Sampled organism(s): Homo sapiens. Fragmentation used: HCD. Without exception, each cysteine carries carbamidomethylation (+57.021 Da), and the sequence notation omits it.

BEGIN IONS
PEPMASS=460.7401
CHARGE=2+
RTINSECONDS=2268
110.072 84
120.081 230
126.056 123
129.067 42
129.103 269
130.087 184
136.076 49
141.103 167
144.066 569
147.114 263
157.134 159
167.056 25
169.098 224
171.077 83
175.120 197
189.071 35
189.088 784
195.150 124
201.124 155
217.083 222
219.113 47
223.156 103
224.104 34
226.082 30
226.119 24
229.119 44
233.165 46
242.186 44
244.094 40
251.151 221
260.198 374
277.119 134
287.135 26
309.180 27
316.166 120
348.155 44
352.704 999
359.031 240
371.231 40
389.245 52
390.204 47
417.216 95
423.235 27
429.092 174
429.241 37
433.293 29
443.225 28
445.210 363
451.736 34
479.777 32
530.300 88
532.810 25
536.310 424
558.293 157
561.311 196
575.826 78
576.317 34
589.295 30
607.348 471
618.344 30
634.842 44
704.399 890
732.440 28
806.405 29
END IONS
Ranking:
1) DTPAFELK | 99%
PTMs: none; Theoretical neutral mass: 919.4651 Da; Bonds covered: 6 of 7; Order not fixed by the main ion series: D1-T2
Ions assigned: imm. F 120.08, y1-18 129.10, y1-17 130.09, int(PA-28) 141.10, y1 147.11, int(PA) 169.10, a2 189.09, b2 217.08, int(AF) 219.11, y2-18 242.19, y2 260.20, int(FE) 277.12, int(PAF) 316.17, int(AFE) 348.16, y6^2 352.70, y3-18 371.23, y3 389.25, int(FEL) 390.20, int(TPAF) 417.22, int(PAFE) 445.21, precursor-18^2 451.74, y4 536.31, int(PAFEL) 558.29, y5 607.35, y6 704.40